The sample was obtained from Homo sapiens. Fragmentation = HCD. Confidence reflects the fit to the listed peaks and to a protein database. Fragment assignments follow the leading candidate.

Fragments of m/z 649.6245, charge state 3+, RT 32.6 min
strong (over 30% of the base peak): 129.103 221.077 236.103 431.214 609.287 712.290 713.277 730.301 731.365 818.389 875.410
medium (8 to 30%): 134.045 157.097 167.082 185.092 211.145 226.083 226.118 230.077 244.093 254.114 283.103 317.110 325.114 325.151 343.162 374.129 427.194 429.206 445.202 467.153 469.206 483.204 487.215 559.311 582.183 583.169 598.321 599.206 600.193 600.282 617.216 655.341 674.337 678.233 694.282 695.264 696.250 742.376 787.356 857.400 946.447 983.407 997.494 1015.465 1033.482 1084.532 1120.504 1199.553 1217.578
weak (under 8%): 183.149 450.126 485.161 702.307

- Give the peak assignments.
  875.410 [y9]; 712.290 [b7-H2O]; 713.277 [b7-NH3]; 730.301 [b7]; 731.365 [y7]; 431.214 [y4]; 221.077 [y2]; 609.287 [y13^2+]; 818.389 [y8]; 600.282 [y13-H2O^2+]; 134.045 [y1]; 226.083 [b2-H2O]; 857.400 [y9-H2O]; 946.447 [y10]; 559.311 [y5]; 617.216 [b6]; 600.193 [b6-NH3]; 487.215 [internal PSSAGS]; 674.337 [y6]; 185.092 [internal PS]; 599.206 [b6-H2O]; 1033.482 [y11]; 1120.504 [y12]; 317.110 [internal SDN]; 211.145 [internal LP]; 1217.578 [y13]; 429.206 [y9-H2O^2+]; 157.097 [internal PS-CO]; 343.162 [internal DNL]; 283.103 [b3-H2O]; 374.129 [internal NGSD]; 167.082 [internal PS-H2O]; 244.093 [b2]; 230.077 [internal DN]; 983.407 [b10-H2O]; 1015.465 [y11-H2O]; 1199.553 [y13-H2O]; 183.149 [internal LP-CO]; 702.307 [a7]; 485.161 [b5-H2O]

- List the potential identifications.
  ENGSDNLPSSAGSGDKPLSD, secure, 99%

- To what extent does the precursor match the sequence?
  The calculated m/z is 649.6240, so the error is +0.8 ppm.

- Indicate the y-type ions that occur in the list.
  y1, y2, y4, y5, y6, y7, y8, y9, y10, y11, y12 and y13.